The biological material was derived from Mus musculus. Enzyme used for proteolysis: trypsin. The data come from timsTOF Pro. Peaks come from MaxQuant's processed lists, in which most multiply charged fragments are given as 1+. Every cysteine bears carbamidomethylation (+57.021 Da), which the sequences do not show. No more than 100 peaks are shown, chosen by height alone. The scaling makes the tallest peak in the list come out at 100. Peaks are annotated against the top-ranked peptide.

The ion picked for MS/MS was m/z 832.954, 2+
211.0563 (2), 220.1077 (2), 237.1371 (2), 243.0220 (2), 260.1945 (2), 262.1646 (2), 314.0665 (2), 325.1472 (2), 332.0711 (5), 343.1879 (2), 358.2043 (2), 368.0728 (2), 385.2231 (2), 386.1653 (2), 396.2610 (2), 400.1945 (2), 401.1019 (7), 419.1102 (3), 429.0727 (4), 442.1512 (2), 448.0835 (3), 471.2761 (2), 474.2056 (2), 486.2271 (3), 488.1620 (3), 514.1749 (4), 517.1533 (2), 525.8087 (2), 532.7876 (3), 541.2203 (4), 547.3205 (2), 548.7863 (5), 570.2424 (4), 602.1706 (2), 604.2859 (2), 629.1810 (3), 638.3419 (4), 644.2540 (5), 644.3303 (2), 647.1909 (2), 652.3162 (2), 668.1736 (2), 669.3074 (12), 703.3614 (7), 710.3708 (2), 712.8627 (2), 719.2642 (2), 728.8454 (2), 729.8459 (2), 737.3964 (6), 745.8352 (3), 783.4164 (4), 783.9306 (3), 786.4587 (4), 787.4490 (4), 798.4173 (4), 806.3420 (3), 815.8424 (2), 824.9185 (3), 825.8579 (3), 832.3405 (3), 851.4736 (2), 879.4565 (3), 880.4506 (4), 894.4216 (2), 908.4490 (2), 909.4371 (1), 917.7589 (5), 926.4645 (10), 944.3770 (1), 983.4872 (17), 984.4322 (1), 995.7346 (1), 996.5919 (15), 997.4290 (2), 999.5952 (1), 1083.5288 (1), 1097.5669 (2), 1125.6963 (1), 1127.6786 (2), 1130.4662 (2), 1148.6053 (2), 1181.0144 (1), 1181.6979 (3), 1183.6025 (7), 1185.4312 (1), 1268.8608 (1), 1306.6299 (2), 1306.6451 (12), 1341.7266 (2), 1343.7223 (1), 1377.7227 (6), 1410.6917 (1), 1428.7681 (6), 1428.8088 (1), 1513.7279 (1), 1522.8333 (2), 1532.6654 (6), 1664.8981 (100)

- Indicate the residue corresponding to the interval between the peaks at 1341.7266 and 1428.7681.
  The difference is 87.0415, which corresponds to serine (S), residue mass 87.0320.

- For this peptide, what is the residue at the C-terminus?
  Lysine, K.

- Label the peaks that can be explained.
  y2 +LK 260.1945
y7 786.4587
y9 +PI 996.5919
y11 +GK 1181.6979
y12 +C 1341.7266
y13 +S 1428.7681
y14++ +H 783.4164
b2 +VH 237.1371
b5 +SCG 541.2203
b6 +K 669.3074
b8 +PI 879.4565
b11++ +PAC 604.2859
b12 +V 1306.6451
b13++ +V 703.3614
y7-NH3++ 385.2231
prec 1664.8981

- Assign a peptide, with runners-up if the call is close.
  1. VHSCGKPIPACVVLK - high